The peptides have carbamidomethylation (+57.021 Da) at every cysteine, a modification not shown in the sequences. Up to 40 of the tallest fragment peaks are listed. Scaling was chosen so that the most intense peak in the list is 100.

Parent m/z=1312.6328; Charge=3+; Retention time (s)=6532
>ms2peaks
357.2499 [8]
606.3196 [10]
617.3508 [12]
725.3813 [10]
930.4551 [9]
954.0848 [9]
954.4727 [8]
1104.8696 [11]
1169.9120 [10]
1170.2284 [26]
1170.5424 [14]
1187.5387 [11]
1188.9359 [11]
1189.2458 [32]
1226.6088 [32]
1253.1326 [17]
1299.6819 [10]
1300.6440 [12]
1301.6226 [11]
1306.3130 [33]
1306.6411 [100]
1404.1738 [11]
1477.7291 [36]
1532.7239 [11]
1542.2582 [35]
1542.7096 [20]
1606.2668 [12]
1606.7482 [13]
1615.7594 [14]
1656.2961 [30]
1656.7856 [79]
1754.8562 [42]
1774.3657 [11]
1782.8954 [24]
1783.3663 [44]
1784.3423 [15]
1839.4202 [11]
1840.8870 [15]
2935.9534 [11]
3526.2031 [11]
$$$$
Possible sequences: {"EQLGPVTQEFWDNLEKETEGLRQ(deam)EMSKDLEEVK": "60%", "EQLGPVTQEFWDN(deam)LEKETEGLRQEMSKDLEEVK": "30%"}
From protein: Apolipoprotein A-I (APOA1, P02647)
Taxon: Homo sapiens
Observed mass: 3934.877 Da
Fragment matches for the first candidate:
ion	m/z
prec-18^3	1306.6411
y27^2	1656.7856
y30^2	1783.3663
y29^2	1754.8562
y24^2	1477.7291
y25^2	1542.2582
y30^3	1189.2458
b22^2	1300.6440
y5	617.3508
y26^2	1606.2668
y30-18^2	1774.3657
y23^2	1404.1738
b6-18	606.3196
b7	725.3813

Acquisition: This one is from Homo sapiens. Conditions of this sample: material: lung tissue; clinical group: lung adenocarcinoma tumor; method: nanoLC-MS/MS, Q Exactive Plus, data-dependent, label-free. Proteolytic enzyme: trypsin. Fragmentation: HCD.